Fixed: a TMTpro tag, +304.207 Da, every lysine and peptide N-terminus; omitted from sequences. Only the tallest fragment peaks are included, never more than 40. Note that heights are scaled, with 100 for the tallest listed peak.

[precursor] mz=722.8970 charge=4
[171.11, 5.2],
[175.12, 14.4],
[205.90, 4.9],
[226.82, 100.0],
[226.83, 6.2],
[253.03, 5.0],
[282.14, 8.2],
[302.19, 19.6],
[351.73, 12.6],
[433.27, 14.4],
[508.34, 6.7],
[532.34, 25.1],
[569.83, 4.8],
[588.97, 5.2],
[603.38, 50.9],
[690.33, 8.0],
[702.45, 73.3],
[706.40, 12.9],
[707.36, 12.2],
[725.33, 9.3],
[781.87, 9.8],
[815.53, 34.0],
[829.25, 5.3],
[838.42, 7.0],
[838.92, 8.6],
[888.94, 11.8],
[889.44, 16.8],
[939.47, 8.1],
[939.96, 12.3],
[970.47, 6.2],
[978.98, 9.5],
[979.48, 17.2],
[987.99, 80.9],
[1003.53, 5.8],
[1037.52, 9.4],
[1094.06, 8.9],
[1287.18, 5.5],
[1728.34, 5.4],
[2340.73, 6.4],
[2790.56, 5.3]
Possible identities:
- QVAVLVPTTLLAQQHYDNFRDR (secure)
Modified residues: only the fixed ones
Chemical formula: C123[13C]7H207N35[15N]2O37
Intensity explained: 66%
Backbone bonds with an ion: 13 of 21
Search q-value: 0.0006
What each peak is:
* 171.11 = int. VA
* 175.12 = y_1
* 433.27 = b_1
* 532.34 = b_2
* 603.38 = b_3
* 690.33 = y_5-NH3
* 702.45 = b_4
* 707.36 = y_5
* 725.33 = y_11²⁺
* 781.87 = y_12²⁺
* 815.53 = b_5
* 838.42 = y_13²⁺
* 838.92 = y_13²⁺ isotope
* 888.94 = y_14²⁺
* 889.44 = y_14²⁺ isotope
* 939.47 = y_15²⁺
* 939.96 = y_15²⁺ isotope
* 978.98 = y_16-H2O²⁺
* 979.48 = y_16-NH3²⁺
* 987.99 = y_16²⁺
* 1037.52 = y_17²⁺
* 1094.06 = y_18²⁺

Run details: Digestion: trypsin. Source instrument: Orbitrap Fusion Lumos.